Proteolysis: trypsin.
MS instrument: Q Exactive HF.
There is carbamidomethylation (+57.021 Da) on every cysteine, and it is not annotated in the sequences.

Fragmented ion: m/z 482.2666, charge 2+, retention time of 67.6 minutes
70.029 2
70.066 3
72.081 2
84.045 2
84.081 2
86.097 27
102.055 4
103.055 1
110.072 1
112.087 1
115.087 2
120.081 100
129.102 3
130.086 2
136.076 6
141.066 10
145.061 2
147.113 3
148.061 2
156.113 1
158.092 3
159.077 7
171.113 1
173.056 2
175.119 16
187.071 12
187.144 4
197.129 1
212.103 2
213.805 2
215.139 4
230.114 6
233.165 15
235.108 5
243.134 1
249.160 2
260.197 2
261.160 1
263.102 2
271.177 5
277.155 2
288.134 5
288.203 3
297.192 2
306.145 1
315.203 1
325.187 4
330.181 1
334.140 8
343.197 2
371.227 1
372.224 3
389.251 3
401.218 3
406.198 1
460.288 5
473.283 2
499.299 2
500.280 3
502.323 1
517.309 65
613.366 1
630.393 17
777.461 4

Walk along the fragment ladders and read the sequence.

The precursor sits at m/z 482.2666 with charge 2+, so the neutral mass is 962.519 Da.

y series | from C-terminus | start H2O + H+ (19.018):
y1 175.119: +156.101 = R
y2 288.203: +113.084 = L/I
y3 389.251: +101.048 = T
y4 460.288: +71.037 = A
y5 517.309: +57.021 = G
y6 630.393: +113.084 = L/I
y7 777.461: +147.068 = F
How far from the last y ion to MH+? 186.06 = perhaps W, or A + D, or E + G (order unknown)

b series | from N-terminus | start H+ (1.007):
b? 187.071: +186.064 = perhaps W, or A + D, or E + G (order unknown)
b? 334.140: +147.069 = F

Sequence with mass gaps: <gap 186.064>FLGATLR. L is written for L/I.

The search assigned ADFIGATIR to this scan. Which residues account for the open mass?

Gap 186.064 -> AD (186.064)
Calculated mass 962.519 Da; observed 962.519 Da.

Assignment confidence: 0.99
Fragment matches:
* 86.097 = Imm-L/I
* 112.087 = Imm-R-NH3
* 120.081 = Imm-F
* 158.092 = y1-NH3
* 159.077 = a2
* 171.113 = internal-IG
* 175.119 = y1
* 187.071 = b2
* 187.144 = internal-TI-CO
* 197.129 = internal-TI-H2O
* 212.103 = internal-GAT-H2O
* 215.139 = internal-TI
* 230.114 = internal-GAT
* 233.165 = internal-FI-CO
* 235.108 = internal-DF-CO
* 261.160 = internal-FI
* 263.102 = internal-DF
* 271.177 = y2-NH3
* 288.203 = y2
* 306.145 = a3
* 334.140 = b3
* 343.197 = internal-IGAT
* 372.224 = y3-NH3
* 389.251 = y3
* 460.288 = y4
* 499.299 = y5-H2O
* 500.280 = y5-NH3
* 517.309 = y5
* 613.366 = y6-NH3
* 630.393 = y6
* 777.461 = y7